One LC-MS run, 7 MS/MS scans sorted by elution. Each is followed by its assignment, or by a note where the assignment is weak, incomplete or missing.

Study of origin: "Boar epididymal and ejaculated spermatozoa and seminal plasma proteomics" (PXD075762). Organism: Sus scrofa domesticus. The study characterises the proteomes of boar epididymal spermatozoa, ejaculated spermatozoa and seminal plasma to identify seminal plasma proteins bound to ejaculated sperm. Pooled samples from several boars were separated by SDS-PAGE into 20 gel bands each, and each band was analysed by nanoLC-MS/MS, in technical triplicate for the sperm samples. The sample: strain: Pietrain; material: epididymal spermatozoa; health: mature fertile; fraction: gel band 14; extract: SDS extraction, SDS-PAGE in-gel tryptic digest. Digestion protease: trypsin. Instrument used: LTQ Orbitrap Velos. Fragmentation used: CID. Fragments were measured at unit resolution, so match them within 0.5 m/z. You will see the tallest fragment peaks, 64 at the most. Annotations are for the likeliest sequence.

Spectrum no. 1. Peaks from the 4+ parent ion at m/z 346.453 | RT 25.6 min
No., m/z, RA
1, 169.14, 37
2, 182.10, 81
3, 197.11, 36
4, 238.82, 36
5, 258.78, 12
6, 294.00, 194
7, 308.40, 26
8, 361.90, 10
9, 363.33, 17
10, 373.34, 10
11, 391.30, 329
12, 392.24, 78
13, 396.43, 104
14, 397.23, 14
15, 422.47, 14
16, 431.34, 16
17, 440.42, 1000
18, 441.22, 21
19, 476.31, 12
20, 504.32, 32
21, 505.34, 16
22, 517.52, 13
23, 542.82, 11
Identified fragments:
* 440.42 = y8(2+)
* 396.43 = y11(3+)
* 197.11 = b2
* 391.30 = b4
* 504.32 = b5
* 169.14 = a2
* 294.00 = b3 or y8(3+)
* 392.24 = b4 13C
Best hit: PVPPLPEHGGKVR - 85%
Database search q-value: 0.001

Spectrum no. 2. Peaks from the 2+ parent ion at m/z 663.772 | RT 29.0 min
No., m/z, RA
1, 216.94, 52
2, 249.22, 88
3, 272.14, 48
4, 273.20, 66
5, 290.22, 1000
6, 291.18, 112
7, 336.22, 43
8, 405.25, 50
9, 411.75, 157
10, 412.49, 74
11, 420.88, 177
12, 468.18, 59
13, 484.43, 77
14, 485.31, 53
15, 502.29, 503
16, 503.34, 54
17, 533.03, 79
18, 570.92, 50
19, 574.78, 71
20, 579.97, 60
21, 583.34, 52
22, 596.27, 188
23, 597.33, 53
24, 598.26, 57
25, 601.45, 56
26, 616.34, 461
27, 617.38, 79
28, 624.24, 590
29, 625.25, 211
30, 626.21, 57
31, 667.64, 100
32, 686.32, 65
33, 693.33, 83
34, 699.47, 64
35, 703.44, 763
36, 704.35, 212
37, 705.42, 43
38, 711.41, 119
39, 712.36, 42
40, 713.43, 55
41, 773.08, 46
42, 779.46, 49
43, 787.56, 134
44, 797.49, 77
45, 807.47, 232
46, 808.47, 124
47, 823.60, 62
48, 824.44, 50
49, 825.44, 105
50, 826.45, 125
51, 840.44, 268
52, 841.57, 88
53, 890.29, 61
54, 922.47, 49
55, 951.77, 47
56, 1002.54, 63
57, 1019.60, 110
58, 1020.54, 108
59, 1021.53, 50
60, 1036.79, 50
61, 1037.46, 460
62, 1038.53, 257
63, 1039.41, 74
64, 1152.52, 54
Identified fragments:
* 290.22 = y2
* 405.25 = y3
* 502.29 = y4
* 616.34 = y5
* 703.44 = y6
* 840.44 = y7
* 420.88 = y7(2+)
* 624.24 = b5
* 711.41 = b6
* 825.44 = b7
* 922.47 = b8
* 1037.46 = b9
* 1152.52 = b10
* 272.14 = y2-H2O
* 273.20 = y2-NH3
* 598.26 = y5-H2O
* 686.32 = y6-NH3
* 411.75 = y7-H2O(2+)
* 693.33 = b6-H2O
* 807.47 = b7-H2O
* 1019.60 = b9-H2O
* 596.27 = a5
* 797.49 = a7
* 503.34 = y4 13C
* 617.38 = y5 13C
* 625.25 = b5 13C
* 704.35 = y6 13C
* 712.36 = b6 13C
* 808.47 = b7-H2O 13C
* 841.57 = y7 13C
* 1038.53 = b9 13C
Best hit: C[+39.9949]TLEHSNPDDR - 70%

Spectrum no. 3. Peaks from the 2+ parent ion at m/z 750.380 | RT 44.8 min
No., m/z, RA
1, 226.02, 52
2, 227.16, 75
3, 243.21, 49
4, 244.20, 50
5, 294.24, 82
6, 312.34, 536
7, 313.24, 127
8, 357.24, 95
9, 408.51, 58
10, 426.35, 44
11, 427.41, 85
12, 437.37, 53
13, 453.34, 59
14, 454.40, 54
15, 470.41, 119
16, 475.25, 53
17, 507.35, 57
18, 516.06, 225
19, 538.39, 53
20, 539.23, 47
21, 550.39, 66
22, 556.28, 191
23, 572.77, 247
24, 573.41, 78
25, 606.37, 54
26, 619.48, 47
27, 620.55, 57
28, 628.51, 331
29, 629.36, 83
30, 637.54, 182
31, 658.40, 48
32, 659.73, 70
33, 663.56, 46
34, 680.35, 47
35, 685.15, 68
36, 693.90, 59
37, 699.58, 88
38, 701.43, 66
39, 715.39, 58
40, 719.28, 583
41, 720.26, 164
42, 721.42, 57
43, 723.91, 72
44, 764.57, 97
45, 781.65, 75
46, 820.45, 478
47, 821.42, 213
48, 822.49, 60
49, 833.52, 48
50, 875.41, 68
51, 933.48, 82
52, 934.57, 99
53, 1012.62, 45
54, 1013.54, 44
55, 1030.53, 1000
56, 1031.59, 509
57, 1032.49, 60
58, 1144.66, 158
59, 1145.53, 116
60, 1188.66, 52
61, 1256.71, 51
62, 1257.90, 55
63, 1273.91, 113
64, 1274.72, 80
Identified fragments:
* 312.34 = y2
* 427.41 = y3
* 556.28 = y4
* 719.28 = y5
* 820.45 = y6
* 933.48 = y7
* 1030.53 = y8
* 516.06 = y8(2+)
* 1144.66 = y9
* 572.77 = y9(2+)
* 1273.91 = y10
* 637.54 = y10(2+)
* 693.90 = y11(2+)
* 227.16 = b2
* 470.41 = b4
* 680.35 = b6
* 781.65 = b7
* 1188.66 = b10
* 294.24 = y2-H2O
* 538.39 = y4-H2O
* 701.43 = y5-H2O
* 1012.62 = y8-H2O
* 1256.71 = y10-NH3
* 628.51 = y10-H2O(2+)
* 453.34 = b4-NH3
* 550.39 = b5-NH3
* 764.57 = b7-NH3
* 720.26 = y5 13C
* 821.42 = y6 13C
* 1031.59 = y8 13C
* 1145.53 = y9 13C
* 1274.72 = y10 13C
Best hit: ILENPLTYEDHR - 99%
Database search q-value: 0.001
Protein match: Aquaporin-3 (AQP7, A0A8D0NZ66)

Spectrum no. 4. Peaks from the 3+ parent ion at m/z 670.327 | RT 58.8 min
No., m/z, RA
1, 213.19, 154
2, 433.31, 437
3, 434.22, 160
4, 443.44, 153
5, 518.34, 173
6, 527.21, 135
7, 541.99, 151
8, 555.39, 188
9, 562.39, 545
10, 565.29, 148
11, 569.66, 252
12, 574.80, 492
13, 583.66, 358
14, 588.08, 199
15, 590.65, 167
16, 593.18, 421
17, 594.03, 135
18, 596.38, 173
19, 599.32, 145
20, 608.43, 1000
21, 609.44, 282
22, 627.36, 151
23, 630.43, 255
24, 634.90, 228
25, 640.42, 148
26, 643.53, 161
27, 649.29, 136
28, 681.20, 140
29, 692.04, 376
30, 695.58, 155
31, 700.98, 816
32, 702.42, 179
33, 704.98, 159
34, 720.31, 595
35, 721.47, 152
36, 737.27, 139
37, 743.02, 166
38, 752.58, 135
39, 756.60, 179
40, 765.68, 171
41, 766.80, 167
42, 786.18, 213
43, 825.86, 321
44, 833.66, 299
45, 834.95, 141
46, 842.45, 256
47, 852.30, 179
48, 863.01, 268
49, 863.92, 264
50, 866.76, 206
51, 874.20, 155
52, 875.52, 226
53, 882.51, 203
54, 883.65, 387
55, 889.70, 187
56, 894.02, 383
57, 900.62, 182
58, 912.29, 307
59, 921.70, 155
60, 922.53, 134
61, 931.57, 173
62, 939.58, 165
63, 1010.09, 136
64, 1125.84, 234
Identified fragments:
* 433.31 = y3
* 562.39 = y4
* 649.29 = y5
* 720.31 = y6
* 883.65 = y7
* 555.39 = y9(2+)
* 583.66 = y10(2+)
* 700.98 = y12(2+)
* 863.01 = y15(2+)
* 213.19 = b2
* 608.43 = b6
* 695.58 = b7
* 842.45 = b8
* 1125.84 = b11
* 702.42 = y6-H2O
* 434.22 = y3 13C
* 609.44 = b6 13C
* 721.47 = y6 13C
Best hit: VLAPQVSFGPEYASEEER with an M+1 precursor - 99%
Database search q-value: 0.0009

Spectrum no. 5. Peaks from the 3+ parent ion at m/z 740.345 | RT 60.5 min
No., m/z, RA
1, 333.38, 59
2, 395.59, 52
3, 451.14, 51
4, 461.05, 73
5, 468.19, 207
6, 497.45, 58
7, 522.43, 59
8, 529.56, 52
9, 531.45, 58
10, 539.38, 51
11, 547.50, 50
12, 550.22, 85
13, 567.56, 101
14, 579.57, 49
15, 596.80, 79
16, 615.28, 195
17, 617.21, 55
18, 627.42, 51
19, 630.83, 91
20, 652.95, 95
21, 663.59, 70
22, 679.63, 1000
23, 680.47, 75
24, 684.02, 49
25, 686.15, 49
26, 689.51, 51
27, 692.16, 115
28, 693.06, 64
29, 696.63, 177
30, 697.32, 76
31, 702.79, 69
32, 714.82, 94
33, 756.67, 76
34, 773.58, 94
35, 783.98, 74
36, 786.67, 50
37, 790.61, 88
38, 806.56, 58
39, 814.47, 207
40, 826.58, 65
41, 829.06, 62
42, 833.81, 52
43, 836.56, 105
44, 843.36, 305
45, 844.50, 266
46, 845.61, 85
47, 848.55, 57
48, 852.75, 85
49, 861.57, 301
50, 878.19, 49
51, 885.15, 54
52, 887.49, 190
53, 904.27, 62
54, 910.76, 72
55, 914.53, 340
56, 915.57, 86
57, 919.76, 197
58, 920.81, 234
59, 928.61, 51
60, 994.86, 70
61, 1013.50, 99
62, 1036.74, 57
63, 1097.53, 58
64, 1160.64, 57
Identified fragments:
* 333.38 = y2
* 547.50 = y4
* 836.56 = y6
* 630.83 = y11(2+)
* 679.63 = y12(2+)
* 714.82 = y13(2+)
* 852.75 = y15(2+)
* 790.61 = b7
* 861.57 = b8
* 692.16 = b14(2+)
* 1036.74 = b19(2+)
* 497.45 = b5-H2O
* 773.58 = b7-NH3
* 843.36 = b8-H2O or y15-H2O(2+)
Best hit: LNEASFQAPPGGNVC[+57.0215]EVDWK with an M+1 precursor - 90%
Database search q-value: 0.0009
Protein match: Synaptophysin like 1 (SYPL1, A0A8W4FCL5)

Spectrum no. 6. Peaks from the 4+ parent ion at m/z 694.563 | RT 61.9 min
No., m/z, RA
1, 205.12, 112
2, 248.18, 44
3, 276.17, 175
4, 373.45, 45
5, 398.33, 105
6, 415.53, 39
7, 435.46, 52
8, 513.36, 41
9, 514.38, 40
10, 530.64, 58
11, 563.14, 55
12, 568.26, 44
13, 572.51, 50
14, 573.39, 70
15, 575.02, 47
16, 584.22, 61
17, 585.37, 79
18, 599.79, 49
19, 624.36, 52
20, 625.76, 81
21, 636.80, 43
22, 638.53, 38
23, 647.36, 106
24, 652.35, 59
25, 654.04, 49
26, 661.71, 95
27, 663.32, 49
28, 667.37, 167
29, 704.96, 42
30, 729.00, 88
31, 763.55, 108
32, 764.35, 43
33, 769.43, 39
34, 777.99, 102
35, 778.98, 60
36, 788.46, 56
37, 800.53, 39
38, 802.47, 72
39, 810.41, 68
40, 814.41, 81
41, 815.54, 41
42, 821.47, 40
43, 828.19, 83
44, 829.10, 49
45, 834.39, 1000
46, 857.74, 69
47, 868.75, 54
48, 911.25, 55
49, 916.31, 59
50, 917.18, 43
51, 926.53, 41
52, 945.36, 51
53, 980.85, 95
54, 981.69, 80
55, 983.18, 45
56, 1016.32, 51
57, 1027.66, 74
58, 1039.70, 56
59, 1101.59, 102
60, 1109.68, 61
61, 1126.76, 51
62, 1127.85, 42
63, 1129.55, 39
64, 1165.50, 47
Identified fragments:
* 398.33 = y3
* 513.36 = y4
* 926.53 = y8
* 1027.66 = y9
* 777.99 = y13(2+)
* 980.85 = y16(2+)
* 763.55 = y20(3+)
* 205.12 = b2
* 276.17 = b3
* 945.36 = b10
* 624.36 = y5-H2O
* 248.18 = a3
* 834.39 = y14(2+) or y22(3+)
Best hit: M[+15.9949]GAPDSGLAEYLFDKHTLGNEN[+0.9840]NQH - 55%; M[+15.9949]GAPDSGLAEYLFDKHTLGNENN[+0.9840]QH - 20%; M[+15.9949]GAPDSGLAEYLFDKHTLGNENNQ[+0.9840]H - 15%; M[+15.9949]GAPDSGLAEYLFDKHTLGN[+0.9840]ENNQH - 10%

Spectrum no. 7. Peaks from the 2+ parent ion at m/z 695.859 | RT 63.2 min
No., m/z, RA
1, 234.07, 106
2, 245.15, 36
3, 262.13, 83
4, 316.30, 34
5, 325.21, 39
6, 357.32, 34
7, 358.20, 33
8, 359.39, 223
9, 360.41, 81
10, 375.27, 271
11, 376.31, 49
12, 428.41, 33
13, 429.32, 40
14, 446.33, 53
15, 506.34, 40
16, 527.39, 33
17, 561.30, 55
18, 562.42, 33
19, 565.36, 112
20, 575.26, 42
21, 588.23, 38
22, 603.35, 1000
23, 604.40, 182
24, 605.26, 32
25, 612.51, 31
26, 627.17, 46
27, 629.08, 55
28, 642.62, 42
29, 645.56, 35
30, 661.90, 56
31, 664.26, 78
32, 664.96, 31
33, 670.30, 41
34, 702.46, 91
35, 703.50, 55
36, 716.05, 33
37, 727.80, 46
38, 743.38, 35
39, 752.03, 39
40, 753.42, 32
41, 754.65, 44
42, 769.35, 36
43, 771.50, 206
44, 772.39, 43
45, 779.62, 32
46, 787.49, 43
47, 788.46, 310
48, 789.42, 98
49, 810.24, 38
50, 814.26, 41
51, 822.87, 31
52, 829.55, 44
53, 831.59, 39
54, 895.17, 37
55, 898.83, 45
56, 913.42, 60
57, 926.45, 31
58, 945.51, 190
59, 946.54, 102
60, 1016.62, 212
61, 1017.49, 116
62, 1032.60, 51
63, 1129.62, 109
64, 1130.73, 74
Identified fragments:
* 359.39 = y3
* 506.34 = y4
* 603.35 = y5
* 702.46 = y6
* 945.51 = y8
* 1016.62 = y9
* 565.36 = y10(2+)
* 375.27 = b3
* 446.33 = b4
* 561.30 = b5
* 788.46 = b7
* 1032.60 = b9
* 357.32 = b3-H2O
* 428.41 = b4-H2O
* 429.32 = b4-NH3
* 771.50 = b7-NH3
* 234.07 = a2
* 262.13 = b2 or y2
* 1129.62 = y10 or b10
* 376.31 = b3 13C
* 604.40 = y5 13C
* 703.50 = y6 13C
* 772.39 = b7-NH3 13C
* 789.42 = b7 13C
* 946.54 = y8 13C
* 1017.49 = y9 13C
Best hit: NFLAN[+0.9840]QVPFPSR - 60%; NFLANQ[+0.9840]VPFPSR - 35%
Protein match: 3-hydroxyacyl-CoA dehydrogenase type-2 (HSD17B10, A0A8D1WB63)